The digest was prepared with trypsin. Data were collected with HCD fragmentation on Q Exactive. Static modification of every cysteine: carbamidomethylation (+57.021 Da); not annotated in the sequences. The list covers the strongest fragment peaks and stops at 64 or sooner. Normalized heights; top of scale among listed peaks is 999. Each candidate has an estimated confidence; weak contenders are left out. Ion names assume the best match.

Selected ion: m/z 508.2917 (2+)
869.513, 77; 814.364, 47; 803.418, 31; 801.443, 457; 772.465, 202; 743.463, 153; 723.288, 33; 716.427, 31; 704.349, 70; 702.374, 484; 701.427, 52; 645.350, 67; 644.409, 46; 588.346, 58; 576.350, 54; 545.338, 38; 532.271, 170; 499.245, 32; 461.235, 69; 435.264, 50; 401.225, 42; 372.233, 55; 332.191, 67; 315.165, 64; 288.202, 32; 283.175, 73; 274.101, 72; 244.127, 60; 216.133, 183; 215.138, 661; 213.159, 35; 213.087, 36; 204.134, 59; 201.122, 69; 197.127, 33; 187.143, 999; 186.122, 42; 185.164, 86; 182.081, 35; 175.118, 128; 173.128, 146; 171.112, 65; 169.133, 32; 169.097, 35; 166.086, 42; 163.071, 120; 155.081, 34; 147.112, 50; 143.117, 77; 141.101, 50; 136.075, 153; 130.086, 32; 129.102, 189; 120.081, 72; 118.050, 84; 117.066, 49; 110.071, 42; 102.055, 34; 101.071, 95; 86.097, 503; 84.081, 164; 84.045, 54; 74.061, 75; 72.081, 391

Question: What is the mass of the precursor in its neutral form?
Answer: Computed: 1014.569 Da. Method: (m/z − 1.00728) × 2.

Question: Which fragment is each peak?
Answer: 72.081 (Imm-V), 74.061 (a1), 84.045 (Imm-E-H2O), 84.081 (Imm-K-NH3), 86.097 (Imm-L/I), 101.071 (Imm-Q), 102.055 (Imm-E), 129.102 (y1-H2O), 130.086 (y1-NH3), 143.117 (internal GL-CO), 147.112 (y1), 171.112 (internal GL), 185.164 (internal LV-CO), 186.122 (y2-H2O), 187.143 (a2), 197.127 (b2-H2O), 204.134 (y2), 213.159 (internal LV), 215.138 (b2), 315.165 (y3-NH3), 332.191 (y3), 401.225 (y8++), 461.235 (y4), 532.271 (y5), 645.350 (y6), 702.374 (y7), 801.443 (y8)

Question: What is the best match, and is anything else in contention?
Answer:
#1 TLVGLAEQGK - very high

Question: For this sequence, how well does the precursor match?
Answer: The calculated m/z comes out at 508.2928, for an error of -2.1 ppm.

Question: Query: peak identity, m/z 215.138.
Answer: It is b2 at m/z 215.138: the first 2 residues (TL), charge 1+.